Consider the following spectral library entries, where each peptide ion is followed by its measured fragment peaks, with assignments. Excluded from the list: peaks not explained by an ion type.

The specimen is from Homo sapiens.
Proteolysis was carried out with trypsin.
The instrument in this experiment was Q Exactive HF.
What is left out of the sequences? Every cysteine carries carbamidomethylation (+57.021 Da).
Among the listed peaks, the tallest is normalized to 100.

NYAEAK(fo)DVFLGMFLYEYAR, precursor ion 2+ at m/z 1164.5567
(175.1191, 25%) "y1"
(187.1078, 9%) "int. DV-CO"
(201.0876, 11%) "int. AE"
(215.1035, 14%) "int. DV"
(228.1351, 8%) "int. AK(fo)"
(246.1559, 9%) "y2"
(250.1187, 36%) "a2"
(261.0883, 6%) "b2-NH3"
(272.1251, 12%) "int. K(fo)D"
(278.1140, 46%) "b2"
(332.1219, 8%) "b3-NH3"
(343.1632, 6%) "int. AK(fo)D"
(349.1502, 41%) "b3"
(362.1706, 8%) "int. DVF"
(409.2194, 26%) "y3"
(461.1678, 15%) "b4-NH3"
(472.1994, 6%) "int. EAK(fo)D"
(478.1911, 17%) "b4"
(532.2037, 9%) "b5-NH3"
(538.2629, 14%) "y4"
(549.2255, 8%) "b5"
(701.3263, 28%) "y5"
(705.3172, 10%) "b6"
(814.4036, 22%) "y6"
(820.3458, 15%) "b7"
(902.3861, 6%) "b8-NH3"
(919.4197, 14%) "b8"
(961.4719, 28%) "y7"
(1066.4851, 9%) "b9"
(1092.5140, 17%) "y8"
(1149.5354, 98%) "y9"
(1262.6195, 55%) "y10"
(1392.6825, 7%) "y11-NH3"
(1409.6903, 88%) "y11"
(1508.7480, 31%) "y12"
(1623.7886, 100%) "y13"
(1779.8774, 18%) "y14"
(1850.9091, 32%) "y15"
Confidence: probable

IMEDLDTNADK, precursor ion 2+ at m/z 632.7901
(102.0552, 3%) "Imm-E"
(104.0530, 12%) "Imm-M"
(129.1019, 10%) "y1-H2O"
(130.0860, 5%) "y1-NH3"
(147.1127, 9%) "y1"
(186.0864, 2%) "int. NA"
(201.1236, 2%) "int. DL-CO"
(217.1371, 100%) "a2"
(227.0652, 2%) "int. ED-H2O"
(229.1189, 2%) "int. DL"
(233.0953, 9%) "int. ME-CO"
(245.0761, 2%) "int. ED"
(245.1319, 24%) "b2"
(261.0914, 8%) "int. ME"
(262.1393, 5%) "y2"
(287.1347, 1%) "int. TNA"
(333.1758, 5%) "y3"
(374.1740, 2%) "b3"
(376.1148, 8%) "int. MED"
(402.1629, 3%) "int. DTNA"
(430.1927, 2%) "y4-NH3"
(447.2199, 10%) "y4"
(461.2057, 2%) "a4"
(489.1986, 3%) "b4"
(531.2401, 3%) "y5-NH3"
(548.2678, 16%) "y5"
(663.2955, 19%) "y6"
(776.3801, 13%) "y7"
(891.4029, 27%) "y8"
(1002.4368, 11%) "y9-H2O"
(1020.4468, 48%) "y9"
(1134.4651, 2%) "y10-NH3"
(1151.4874, 14%) "y10"
Confidence: secure